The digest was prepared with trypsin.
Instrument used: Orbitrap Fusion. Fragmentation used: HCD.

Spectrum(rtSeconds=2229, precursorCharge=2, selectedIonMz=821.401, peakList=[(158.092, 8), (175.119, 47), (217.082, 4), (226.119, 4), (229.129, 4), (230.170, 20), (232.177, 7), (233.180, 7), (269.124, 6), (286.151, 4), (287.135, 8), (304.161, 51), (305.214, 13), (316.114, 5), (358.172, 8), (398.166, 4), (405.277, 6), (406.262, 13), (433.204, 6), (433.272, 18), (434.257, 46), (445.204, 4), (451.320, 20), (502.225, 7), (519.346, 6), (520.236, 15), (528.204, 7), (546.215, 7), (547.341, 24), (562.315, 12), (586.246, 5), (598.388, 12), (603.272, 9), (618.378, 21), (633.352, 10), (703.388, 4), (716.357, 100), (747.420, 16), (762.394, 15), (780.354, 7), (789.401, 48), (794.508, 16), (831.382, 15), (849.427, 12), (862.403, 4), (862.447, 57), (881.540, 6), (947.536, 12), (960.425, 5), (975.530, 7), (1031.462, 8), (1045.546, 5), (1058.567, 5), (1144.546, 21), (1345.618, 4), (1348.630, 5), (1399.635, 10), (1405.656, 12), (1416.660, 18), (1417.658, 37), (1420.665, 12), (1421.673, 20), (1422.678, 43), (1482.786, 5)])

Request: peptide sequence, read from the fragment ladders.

In neutral form, the 2+ precursor at m/z 821.401 has a mass of 1640.787 Da.

We read the y series from the C-terminus, starting from water plus a proton (19.018):
y1 175.119: +156.101 = R
y2 304.161: +129.042 = E
y3 433.204: +129.043 = E
y4 520.236: +87.032 = S
y6 780.354: +260.118 = possibly L/I + M(+15.99), or P + Y
Going from the last y ion to the whole peptide (MH+): 861.44 = an unresolved gap

b series, reading in from the N-terminus, initial value a proton (1.007):
b1 434.257: +433.250 = E with the terminal +304.21
b2 547.341: +113.084 = L/I
b3 618.378: +71.037 = A
b4 747.420: +129.042 = E
b5 862.447: +115.027 = D
b6 975.530: +113.083 = L/I

The complement of y 520.236 lies 147.04 from b 975.530: M(+15.99)

The assignment is [+304.2071]-ELAEDIM[+15.9949]SEER, and calculation gives its mass as 1640.789 Da. The ladders do not distinguish L from I.

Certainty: 99%
Fragment assignments: 158.09 [y1-NH3], 175.12 [y1], 286.15 [y2-H2O], 287.14 [y2-NH3], 304.16 [y2], 305.21 [whole tag], 316.11 [internal AED], 406.26 [a1], 433.20 [y3], 434.26 [b1], 502.23 [y4-H2O], 519.35 [a2], 520.24 [y4], 547.34 [b2], 603.27 [y5-CH4SO], 618.38 [b3], 716.36 [y6-CH4SO], 747.42 [b4], 780.35 [y6], 789.40 [p-CH4SO++], 831.38 [y7-CH4SO], 862.45 [b5], 947.54 [a6], 960.43 [y8-CH4SO], 975.53 [b6], 1031.46 [y9-CH4SO], 1058.57 [b7-CH4SO], 1144.55 [y10-CH4SO]